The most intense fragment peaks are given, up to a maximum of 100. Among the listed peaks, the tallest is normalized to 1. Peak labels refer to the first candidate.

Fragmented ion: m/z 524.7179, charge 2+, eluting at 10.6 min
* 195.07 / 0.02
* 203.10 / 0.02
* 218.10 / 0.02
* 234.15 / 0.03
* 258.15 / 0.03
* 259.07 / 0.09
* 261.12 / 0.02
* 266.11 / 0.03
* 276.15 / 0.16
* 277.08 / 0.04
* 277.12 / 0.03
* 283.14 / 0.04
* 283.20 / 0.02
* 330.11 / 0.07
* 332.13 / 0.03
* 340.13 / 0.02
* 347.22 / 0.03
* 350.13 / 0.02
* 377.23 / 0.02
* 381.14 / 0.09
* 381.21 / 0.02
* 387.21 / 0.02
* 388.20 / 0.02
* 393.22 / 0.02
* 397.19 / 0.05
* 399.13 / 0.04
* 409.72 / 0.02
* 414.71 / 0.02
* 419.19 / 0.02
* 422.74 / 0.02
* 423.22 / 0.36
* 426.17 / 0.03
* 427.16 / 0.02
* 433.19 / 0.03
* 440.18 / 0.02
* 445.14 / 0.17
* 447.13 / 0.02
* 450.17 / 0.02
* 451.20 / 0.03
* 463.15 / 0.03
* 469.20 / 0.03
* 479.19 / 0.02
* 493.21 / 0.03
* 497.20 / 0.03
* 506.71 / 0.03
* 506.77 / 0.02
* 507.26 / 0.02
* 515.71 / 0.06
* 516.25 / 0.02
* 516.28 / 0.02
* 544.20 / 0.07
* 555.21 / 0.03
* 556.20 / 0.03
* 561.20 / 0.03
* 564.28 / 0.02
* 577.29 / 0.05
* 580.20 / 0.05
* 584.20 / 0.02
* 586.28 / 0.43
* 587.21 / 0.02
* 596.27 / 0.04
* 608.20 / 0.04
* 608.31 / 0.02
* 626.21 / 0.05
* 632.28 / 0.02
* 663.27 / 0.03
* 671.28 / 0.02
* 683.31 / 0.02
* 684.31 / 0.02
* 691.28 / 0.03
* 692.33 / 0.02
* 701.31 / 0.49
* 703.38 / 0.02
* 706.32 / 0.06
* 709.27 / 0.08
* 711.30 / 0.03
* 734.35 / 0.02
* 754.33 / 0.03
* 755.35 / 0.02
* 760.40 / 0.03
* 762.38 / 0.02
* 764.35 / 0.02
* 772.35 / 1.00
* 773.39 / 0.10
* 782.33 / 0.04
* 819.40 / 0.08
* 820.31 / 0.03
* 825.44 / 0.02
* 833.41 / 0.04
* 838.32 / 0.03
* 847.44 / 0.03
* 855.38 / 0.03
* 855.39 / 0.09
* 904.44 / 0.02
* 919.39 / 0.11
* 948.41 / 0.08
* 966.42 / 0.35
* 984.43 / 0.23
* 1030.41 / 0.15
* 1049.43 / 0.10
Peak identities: y2-H2O at 258.15 | b2-H2O at 259.07 | y2 at 276.15 | b2 at 277.08 | FE internal at 277.12 | b3-H2O at 330.11 | ADY internal at 350.13 | y3 at 423.22 | DYF internal at 426.17 | YFE internal at 440.18 | b4-H2O at 445.14 | b4 at 463.15 | ADYF internal at 497.20 | parent-H2O++ at 515.71 | DYFE internal at 555.21 | y4 at 586.28 | b5-H2O at 608.20 | b5 at 626.21 | y5-H2O at 683.31 | y5 at 701.31 | y6-H2O at 754.33 | y6 at 772.35 | b7-CH4SO at 838.32 | y7-CH4SO at 855.39 | y7 at 919.39
Assignment: EM(ox)ADYFEK (99%)
Mods: oxidation on M2
Monoisotopic mass: 1047.4219 Da
Explained intensity: 54%
Backbone bonds with an ion: 6 of 7
Residues whose order the peaks leave open: E7-K8

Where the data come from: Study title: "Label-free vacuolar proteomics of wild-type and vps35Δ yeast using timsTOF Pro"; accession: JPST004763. Sample origin: Saccharomyces cerevisiae. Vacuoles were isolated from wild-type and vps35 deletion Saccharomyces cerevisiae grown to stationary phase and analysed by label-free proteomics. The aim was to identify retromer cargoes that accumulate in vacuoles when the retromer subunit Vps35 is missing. Conditions of this sample: strain: BY4741; material: isolated vacuoles; genotype: vps35 deletion; time: stationary phase. Protease: trypsin. Run on timsTOF Pro.